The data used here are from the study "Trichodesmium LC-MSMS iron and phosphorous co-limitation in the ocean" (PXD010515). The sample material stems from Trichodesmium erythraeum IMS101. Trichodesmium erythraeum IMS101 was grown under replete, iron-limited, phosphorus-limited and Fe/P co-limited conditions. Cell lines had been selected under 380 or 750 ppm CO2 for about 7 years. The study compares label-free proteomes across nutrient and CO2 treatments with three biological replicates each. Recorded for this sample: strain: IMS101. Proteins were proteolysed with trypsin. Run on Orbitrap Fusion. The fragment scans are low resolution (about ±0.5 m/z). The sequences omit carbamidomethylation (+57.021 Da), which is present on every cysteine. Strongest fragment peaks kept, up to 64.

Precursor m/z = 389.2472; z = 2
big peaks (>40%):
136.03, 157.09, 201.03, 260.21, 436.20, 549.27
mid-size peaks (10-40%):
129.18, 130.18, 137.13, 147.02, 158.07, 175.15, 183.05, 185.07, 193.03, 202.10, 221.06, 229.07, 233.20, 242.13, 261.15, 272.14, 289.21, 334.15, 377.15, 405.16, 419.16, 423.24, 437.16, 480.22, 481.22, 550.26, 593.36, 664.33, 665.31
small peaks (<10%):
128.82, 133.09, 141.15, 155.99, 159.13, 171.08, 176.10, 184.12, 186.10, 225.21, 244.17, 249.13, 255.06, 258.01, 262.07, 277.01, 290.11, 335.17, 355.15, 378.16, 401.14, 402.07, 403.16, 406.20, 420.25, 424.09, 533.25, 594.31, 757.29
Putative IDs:
1) LAIGYLK (0.99)
Mods: none; Molecular formula: C38H64N8O9; Precursor mass error: +0.3 ppm; Explained intensity: 32%; From protein: Transketolase-like (Tery_0721, Q118C1); Organism: Trichodesmium erythraeum; Precursor neutral mass: 776.480 Da; Order not fixed by the main ion series: none
Explained peaks: Y immonium (136.03), a2 (157.09), y2 (260.21), y4 (480.22), y1 (147.02), b2 (185.07), y2-H2O (242.13), y6 (664.33), y5 (593.36), y3 (423.24), y3-H2O (405.16), b4 (355.15), y3 isotope (424.09)